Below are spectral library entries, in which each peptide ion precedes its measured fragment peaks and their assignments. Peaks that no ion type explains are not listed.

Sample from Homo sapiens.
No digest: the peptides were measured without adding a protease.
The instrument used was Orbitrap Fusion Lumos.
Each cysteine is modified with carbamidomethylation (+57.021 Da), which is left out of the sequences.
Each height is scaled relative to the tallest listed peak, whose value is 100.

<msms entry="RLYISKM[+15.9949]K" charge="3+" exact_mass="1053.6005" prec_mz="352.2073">
<mz>129.102 130.086 136.075 147.112 230.149 242.197 270.192 294.147 358.245 405.260 422.241 433.255 445.276 491.263 509.274 518.345 546.338</mz>
<intensity>40 6 55 7 15 17 48 20 6 60 10 100 29 6 21 10 12</intensity>
<annotation>"y1-18" "y1-17" "imm(Y)" "y1" "y2-64" "a2" "b2" "y2" "y3-64" "a3" "y3" "b3" "y4-64" "y4-18" "y4" "a4" "b4"</annotation>
</msms>
P(correct): 99%

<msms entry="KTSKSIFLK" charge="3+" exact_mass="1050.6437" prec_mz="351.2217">
<mz>120.081 129.102 130.086 147.113 213.122 260.196 348.189 404.213 407.263 411.756 520.351 589.366 607.380 735.472 1051.641</mz>
<intensity>42 100 33 46 6 25 9 9 35 8 9 8 31 15 53</intensity>
<annotation>"imm(F)" "y1-18" "y1-17" "y1" "b2-17" "y2" "int SIF" "int TSKS" "y3" "y7^2" "y4" "y5-18" "y5" "y6" "parent"</annotation>
</msms>
P(correct): 99%

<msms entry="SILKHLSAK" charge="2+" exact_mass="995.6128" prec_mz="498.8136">
<mz>129.102 130.086 147.113 173.128 200.139 201.123 218.150 242.186 305.181 418.265 555.324 561.347 579.361 683.419 692.444 779.480 796.503 850.510 909.586 996.618</mz>
<intensity>22 1 3 14 2 8 2 2 2 2 9 2 1 12 3 2 32 4 2 100</intensity>
<annotation>"y1-18" "y1-17" "y1" "a2" "y2-18" "b2" "y2" "int LK" "y3" "y4" "y5" "b5-18" "b5" "y6" "b6" "b7" "y7" "b8" "y8" "parent"</annotation>
</msms>
P(correct): 99%